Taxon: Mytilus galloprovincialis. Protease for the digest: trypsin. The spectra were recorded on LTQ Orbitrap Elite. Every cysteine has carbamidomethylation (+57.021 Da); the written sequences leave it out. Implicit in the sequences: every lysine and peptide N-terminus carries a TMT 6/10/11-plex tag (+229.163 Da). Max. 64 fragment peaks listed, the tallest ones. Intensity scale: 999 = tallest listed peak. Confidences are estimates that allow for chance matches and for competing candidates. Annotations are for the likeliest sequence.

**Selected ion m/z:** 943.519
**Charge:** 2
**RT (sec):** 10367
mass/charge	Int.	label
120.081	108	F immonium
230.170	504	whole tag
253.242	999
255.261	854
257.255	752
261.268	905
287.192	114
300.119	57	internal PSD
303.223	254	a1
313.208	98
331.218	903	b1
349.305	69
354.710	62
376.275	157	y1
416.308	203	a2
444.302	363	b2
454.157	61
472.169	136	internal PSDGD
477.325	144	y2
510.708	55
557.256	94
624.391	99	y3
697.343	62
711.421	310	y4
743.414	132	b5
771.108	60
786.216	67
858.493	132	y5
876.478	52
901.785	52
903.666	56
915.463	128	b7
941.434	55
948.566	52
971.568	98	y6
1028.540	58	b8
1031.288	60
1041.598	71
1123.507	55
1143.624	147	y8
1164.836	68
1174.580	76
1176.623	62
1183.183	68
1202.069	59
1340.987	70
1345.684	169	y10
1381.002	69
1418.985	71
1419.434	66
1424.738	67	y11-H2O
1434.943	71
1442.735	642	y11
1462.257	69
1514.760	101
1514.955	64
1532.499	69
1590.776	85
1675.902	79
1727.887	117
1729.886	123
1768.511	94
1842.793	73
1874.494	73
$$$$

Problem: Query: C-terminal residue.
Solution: K (lysine).

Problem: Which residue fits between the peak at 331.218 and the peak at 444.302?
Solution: The distance between the peaks is 113.084, which fits the residue mass of leucine or isoleucine (L/I), 113.084.

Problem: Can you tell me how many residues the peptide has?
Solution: It contains 13 residues.

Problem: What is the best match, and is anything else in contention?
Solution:
1) TIPSDGDLFSFTK [99%]